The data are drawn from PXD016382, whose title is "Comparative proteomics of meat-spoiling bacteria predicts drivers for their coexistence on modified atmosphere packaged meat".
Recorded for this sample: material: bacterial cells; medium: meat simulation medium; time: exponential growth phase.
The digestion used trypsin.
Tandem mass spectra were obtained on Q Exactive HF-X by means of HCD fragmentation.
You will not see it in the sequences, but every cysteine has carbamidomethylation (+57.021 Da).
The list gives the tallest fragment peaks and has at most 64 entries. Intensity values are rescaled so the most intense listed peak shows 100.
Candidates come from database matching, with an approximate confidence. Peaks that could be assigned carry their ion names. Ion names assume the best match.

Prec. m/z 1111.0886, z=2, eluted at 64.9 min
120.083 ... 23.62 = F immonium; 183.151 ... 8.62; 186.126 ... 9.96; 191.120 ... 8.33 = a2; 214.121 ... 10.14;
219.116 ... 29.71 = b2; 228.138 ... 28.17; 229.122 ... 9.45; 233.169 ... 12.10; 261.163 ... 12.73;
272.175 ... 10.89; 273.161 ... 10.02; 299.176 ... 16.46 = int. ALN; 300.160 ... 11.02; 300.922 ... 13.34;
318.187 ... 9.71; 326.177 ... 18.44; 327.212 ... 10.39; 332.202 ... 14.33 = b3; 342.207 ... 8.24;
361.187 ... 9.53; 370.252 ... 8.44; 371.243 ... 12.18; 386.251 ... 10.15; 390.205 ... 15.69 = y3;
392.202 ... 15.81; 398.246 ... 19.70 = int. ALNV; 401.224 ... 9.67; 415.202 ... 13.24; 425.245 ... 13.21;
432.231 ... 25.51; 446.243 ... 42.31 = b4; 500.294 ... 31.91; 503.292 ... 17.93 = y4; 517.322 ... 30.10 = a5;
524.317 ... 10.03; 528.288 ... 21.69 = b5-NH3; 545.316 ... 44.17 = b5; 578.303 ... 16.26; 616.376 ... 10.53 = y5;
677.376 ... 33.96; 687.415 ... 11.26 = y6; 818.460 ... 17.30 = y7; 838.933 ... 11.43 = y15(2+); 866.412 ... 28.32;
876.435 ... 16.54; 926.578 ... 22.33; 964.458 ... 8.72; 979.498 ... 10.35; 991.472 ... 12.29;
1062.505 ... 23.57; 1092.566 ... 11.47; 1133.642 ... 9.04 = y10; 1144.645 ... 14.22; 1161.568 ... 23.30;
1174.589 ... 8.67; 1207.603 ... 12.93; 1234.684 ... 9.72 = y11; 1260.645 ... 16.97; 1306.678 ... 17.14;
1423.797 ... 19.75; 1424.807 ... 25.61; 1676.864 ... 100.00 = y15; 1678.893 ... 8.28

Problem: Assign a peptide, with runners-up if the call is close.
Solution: FALNVPDTETTTIMAIINEK (prob. 99%)

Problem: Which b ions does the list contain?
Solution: b2, b3, b4 and b5.

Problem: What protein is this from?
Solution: Putative phosphatase (BTBSAS_10043, A0A2X0QWM1, Brochothrix thermosphacta), residues 149 to 168 (shared; other genes: 1).

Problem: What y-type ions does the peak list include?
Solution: y3, y4, y5, y6, y7, y10, y11 and y15.

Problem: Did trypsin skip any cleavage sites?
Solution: There are none.